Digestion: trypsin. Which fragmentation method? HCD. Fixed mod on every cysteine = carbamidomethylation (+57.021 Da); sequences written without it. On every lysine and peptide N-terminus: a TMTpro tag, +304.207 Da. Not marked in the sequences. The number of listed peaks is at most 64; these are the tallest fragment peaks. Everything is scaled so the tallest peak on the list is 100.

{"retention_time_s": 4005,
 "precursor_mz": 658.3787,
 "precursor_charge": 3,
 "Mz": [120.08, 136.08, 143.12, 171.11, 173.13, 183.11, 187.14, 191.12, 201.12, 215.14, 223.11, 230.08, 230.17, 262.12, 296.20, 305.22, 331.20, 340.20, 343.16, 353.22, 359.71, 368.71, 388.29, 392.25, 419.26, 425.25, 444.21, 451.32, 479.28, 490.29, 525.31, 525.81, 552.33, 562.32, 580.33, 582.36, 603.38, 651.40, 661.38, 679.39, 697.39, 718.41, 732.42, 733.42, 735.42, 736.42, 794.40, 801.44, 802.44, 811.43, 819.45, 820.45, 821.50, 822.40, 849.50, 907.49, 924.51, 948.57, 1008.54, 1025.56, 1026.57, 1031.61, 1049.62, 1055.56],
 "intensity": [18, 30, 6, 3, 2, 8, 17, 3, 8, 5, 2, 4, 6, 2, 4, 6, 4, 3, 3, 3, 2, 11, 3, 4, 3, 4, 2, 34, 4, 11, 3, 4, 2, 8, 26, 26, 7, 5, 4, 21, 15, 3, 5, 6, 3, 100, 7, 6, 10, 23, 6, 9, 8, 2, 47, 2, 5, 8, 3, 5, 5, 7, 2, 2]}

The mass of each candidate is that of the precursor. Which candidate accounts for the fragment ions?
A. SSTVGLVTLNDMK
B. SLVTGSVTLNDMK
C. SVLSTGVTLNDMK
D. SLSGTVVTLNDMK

A

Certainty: almost certain
Marked peaks: 143.12 is internal GL-CO | 171.11 is internal GL | 173.13 is internal TV-CO | 183.11 is internal TV-H2O | 187.14 is internal TL-CO | 201.12 is internal TV | 215.14 is internal TL | 230.08 is internal ND | 305.22 is tag ion | 343.16 is internal LND | 392.25 is b1 | 444.21 is internal TLND | 451.32 is y1 | 479.28 is b2 | 552.33 is a3 | 562.32 is b3-H2O | 580.33 is b3 | 582.36 is y2 | 651.40 is a4 | 661.38 is b4-H2O | 679.39 is b4 | 697.39 is y3 | 718.41 is b5-H2O | 736.42 is b5 | 794.40 is y4-NH3 | 811.43 is y4 | 821.50 is a6 | 849.50 is b6 | 907.49 is y5-NH3 | 924.51 is y5 | 948.57 is b7 | 1008.54 is y6-NH3 | 1025.56 is y6 | 1026.57 is y6 iso1 | 1031.61 is b8-H2O | 1049.62 is b8